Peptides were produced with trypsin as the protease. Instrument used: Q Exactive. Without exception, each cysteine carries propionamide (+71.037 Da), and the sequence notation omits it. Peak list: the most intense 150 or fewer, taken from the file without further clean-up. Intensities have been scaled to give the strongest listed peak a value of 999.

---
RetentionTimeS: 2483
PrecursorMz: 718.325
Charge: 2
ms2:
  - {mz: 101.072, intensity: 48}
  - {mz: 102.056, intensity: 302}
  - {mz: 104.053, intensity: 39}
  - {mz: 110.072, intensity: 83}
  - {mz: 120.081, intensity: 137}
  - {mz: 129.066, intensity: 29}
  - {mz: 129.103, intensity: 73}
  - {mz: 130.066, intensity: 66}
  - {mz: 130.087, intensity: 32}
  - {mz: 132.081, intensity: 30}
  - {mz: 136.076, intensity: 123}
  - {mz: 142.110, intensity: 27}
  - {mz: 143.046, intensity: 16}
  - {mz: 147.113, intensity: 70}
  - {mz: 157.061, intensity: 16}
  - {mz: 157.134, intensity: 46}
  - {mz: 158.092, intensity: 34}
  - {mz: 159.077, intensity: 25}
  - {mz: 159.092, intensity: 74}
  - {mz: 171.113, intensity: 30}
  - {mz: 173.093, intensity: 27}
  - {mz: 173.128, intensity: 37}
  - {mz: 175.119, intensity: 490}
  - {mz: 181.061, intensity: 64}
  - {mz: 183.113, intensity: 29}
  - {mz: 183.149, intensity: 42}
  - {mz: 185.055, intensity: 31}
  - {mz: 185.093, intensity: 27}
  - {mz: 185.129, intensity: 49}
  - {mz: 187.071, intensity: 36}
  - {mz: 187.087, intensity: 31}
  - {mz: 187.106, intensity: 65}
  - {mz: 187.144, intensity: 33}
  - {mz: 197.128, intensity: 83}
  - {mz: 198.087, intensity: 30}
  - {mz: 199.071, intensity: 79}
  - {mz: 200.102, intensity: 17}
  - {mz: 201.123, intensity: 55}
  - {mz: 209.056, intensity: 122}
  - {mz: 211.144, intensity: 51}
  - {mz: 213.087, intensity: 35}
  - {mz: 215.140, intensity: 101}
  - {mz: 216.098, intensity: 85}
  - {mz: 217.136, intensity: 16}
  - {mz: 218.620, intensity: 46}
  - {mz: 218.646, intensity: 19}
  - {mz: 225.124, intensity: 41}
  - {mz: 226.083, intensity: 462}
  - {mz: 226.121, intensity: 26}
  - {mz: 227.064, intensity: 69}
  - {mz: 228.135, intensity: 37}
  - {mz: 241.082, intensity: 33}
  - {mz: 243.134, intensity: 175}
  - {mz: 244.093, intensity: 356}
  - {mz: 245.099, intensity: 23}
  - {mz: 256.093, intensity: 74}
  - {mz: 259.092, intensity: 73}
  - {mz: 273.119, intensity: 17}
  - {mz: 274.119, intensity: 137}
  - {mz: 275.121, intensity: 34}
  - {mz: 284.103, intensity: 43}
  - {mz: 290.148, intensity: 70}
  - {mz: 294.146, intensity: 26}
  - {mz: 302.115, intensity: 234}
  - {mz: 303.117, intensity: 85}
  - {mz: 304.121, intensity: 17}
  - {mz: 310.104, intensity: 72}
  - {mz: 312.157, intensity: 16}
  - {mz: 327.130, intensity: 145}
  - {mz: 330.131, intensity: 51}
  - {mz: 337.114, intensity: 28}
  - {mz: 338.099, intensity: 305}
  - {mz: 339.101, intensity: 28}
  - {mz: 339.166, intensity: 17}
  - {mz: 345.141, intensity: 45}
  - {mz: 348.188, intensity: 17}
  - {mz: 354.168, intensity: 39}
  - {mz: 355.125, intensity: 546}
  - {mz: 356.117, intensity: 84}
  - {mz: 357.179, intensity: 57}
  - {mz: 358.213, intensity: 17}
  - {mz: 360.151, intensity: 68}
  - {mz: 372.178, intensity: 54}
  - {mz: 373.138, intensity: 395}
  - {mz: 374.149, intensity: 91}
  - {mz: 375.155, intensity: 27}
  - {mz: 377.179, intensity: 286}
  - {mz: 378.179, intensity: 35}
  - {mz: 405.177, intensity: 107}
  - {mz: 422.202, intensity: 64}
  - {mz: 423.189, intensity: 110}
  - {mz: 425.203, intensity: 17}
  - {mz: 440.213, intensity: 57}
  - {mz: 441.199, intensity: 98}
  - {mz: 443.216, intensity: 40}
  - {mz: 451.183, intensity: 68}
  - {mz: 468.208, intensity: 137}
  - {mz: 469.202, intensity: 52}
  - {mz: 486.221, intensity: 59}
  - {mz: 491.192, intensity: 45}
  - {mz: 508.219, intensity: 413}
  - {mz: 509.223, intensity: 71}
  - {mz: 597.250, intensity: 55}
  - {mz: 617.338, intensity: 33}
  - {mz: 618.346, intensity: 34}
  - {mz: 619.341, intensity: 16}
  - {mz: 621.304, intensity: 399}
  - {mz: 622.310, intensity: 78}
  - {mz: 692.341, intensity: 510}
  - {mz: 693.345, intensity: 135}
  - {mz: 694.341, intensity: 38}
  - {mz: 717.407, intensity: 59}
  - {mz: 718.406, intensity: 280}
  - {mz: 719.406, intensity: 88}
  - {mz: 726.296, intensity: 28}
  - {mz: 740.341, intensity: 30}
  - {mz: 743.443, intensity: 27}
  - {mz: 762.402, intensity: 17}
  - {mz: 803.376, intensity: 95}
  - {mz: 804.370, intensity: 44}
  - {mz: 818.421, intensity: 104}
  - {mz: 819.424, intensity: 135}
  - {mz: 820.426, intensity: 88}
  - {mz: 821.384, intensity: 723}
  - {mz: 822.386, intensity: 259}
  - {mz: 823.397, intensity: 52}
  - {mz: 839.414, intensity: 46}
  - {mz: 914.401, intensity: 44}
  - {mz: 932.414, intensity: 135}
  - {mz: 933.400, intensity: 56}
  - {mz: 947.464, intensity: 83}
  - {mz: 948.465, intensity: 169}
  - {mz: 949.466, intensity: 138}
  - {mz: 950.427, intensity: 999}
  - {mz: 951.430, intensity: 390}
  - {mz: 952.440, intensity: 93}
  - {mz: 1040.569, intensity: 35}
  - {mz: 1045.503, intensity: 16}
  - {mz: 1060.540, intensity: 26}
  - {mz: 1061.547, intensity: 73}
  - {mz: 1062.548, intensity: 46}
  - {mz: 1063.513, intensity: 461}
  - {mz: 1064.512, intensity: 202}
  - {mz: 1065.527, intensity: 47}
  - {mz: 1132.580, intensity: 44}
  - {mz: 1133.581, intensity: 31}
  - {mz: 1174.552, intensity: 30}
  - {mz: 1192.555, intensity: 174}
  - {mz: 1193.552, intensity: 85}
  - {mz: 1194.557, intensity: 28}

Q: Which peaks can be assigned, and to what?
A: 950.427 (y8); 821.384 (y7); 355.125 (b3-H2O); 692.341 (y6); 175.119 (y1); 226.083 (b2-H2O); 1063.513 (y9); 508.219 (y4); 621.304 (y5); 373.138 (b3); 951.430 (y8 iso1); 244.093 (b2); 102.056 (a1); 377.179 (y3); 822.386 (y7 iso1); 1064.512 (y9 iso1); 243.134 (int(EL)); 1192.555 (y10); 468.208 (b4-H2O); 693.345 (y6 iso1); 932.414 (y8-H2O); 215.140 (int(EL-CO)); 803.376 (y7-H2O); 952.440 (y8 iso2); 216.098 (a2); 1193.552 (y10 iso1); 622.310 (y5 iso1); 259.092 (int(EE)); 509.223 (y4 iso1); 290.148 (y2); 227.064 (b2-NH3); 360.151 (y3-NH3); 486.221 (b4); 357.179 (int(NEL)); 933.400 (y8-NH3); 597.250 (b5-H2O); 372.178 (int(ELE)); 823.397 (y7 iso2); 330.131 (int(EEA)); 185.129 (int(AL)); 157.134 (int(AL-CO)); 345.141 (a3); 491.192 (y4-NH3); 225.124 (int(EL-H2O)); 443.216 (int(LEEA)); 104.053 (imm M); 354.168 (int(ELE-H2O)); 378.179 (y3 iso1); 158.092 (y1-NH3); 241.082 (int(EE-H2O)); 1174.552 (y10-H2O); 1194.557 (y10 iso2); 726.296 (b6-H2O); 245.099 (b2 iso1); 273.119 (y2-NH3); 339.166 (int(NEL-H2O)); 1045.503 (y9-H2O)

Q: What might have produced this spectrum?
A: ENELEEALMSDR
Match confidence: 99%
Could also be: nothing close

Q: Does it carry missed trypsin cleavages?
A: None were missed.

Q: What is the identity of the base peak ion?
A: The annotation at m/z 950.427 is y8, which stands for the last 8 residues (EEALMSDR), charge 1+.

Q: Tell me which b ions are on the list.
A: b2, b3 and b4.